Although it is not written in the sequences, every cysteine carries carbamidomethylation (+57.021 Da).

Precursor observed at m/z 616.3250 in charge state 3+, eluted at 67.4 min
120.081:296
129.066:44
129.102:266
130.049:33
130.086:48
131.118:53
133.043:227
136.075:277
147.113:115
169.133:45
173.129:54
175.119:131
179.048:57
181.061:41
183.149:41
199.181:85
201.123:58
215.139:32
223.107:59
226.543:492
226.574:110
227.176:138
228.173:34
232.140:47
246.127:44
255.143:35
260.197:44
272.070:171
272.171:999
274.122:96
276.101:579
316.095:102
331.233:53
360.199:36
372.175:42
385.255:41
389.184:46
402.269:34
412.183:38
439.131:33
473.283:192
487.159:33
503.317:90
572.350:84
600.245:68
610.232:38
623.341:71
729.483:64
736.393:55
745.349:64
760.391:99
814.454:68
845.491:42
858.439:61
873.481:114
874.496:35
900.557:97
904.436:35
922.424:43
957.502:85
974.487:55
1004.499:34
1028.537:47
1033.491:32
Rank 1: LIDRDFICNQVLQGR (99%)
Mods: only the fixed ones
Chemical formula: C79H131N25O24S
Calculated mass: 1845.9520 Da
Precursor error: +0.7 ppm
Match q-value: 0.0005
Protein: ABC-type dipeptide transport system, periplasmic component (Ferpe_1462, H9UDD8)
Species: Fervidobacterium pennivorans
Peptide ends: one end was not made by the enzyme
Residues whose order the peaks leave open: D3-F6, N9-Q10
Identified fragments:
Imm-F 120.081
Imm-C(cam) 133.043
y1 175.119
a2 199.181
b2 227.176
y2 232.140
y3 360.199
y4 473.283
y5 572.350
b6 760.391
y7 814.454
a7 845.491
y14-H2O²⁺ 858.439
b7 873.481
y8 974.487

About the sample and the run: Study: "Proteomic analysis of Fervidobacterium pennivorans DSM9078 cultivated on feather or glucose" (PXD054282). This one is from Fervidobacterium pennivorans DSM 9078. Sample details: strain: DSM 9078; genome: CP003260. Protease for the digest: trypsin. Mass spectrometer used: Orbitrap Exploris 480.